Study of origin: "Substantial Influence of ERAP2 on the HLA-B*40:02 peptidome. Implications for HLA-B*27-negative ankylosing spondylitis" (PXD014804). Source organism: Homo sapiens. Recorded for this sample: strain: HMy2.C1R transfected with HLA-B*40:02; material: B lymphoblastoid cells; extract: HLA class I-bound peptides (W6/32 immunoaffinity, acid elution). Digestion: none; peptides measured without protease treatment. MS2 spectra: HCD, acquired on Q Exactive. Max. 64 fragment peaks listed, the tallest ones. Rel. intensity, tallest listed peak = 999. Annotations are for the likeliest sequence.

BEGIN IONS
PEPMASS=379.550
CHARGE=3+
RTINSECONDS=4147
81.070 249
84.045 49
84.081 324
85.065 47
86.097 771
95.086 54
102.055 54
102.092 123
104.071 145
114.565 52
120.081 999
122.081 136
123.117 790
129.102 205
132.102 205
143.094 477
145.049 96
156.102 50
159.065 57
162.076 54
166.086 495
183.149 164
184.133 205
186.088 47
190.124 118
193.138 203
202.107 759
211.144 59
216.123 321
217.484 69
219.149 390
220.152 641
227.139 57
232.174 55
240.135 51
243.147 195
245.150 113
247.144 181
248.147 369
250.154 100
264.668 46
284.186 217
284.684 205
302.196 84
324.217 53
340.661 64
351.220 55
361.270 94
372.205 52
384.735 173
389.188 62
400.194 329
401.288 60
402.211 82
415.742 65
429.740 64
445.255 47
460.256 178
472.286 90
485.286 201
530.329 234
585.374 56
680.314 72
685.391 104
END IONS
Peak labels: 166.086 y1+ +F | 302.196 y5++ | 429.740 b7++ | 240.135 b2-H2O+ | 372.205 b6-H2O++ | 84.045 imm(E-H2O) | 84.081 imm(K-NH3) | 86.097 imm(L/I) | 102.055 imm(E) | 120.081 imm(F)
First choice: KEFEKVPLF - 90%
Modified residues: none | Formula: C56H85N11O14 | Intensity explained: 24% | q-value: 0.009 | Protein: Tetratricopeptide repeat protein 4 (TTC4, O95801) | Location: 37-45